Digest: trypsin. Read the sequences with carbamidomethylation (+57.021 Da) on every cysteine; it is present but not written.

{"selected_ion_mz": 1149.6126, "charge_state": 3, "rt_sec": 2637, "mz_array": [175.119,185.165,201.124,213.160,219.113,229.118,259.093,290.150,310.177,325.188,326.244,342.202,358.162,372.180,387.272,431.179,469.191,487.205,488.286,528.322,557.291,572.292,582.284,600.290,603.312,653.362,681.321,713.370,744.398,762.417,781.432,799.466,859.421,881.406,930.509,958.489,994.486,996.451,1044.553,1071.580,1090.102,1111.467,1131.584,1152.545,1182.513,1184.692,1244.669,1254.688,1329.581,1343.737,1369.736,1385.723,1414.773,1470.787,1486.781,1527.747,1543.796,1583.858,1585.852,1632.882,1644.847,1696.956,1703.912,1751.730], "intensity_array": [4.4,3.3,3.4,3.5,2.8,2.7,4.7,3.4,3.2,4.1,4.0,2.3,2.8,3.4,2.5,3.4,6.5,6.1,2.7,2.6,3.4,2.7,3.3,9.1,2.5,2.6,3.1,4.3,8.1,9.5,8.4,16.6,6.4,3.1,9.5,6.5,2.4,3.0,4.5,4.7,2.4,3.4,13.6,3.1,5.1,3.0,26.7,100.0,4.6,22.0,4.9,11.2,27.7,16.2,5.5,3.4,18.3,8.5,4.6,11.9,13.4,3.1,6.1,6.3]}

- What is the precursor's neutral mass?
  Neutral mass: 3445.816 Da; formula: (m/z − 1.00728) × 3.

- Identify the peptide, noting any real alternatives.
  FPLGISFPAGSGLVAFAAVTGTMPLNMPESVLVR
Estimated probability: 0.98

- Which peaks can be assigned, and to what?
  y(1) 175.119, internal LV-CO 185.165, internal IS 201.124, internal LV 213.160, internal AF 219.113, internal AFA 290.150, internal PLN 325.188, y(3) 387.272, b(5) 528.322, b(7) 762.417, y(7) 799.466, b(9) 930.509, y(9) 1044.553, b(12) 1131.584, b(13) 1244.669, y(11) 1254.688, b(14) 1343.737, y(12) 1385.723, b(15) 1414.773, y(13) 1486.781, y(14) 1543.796, b(17) 1632.882, y(15) 1644.847, b(18) 1703.912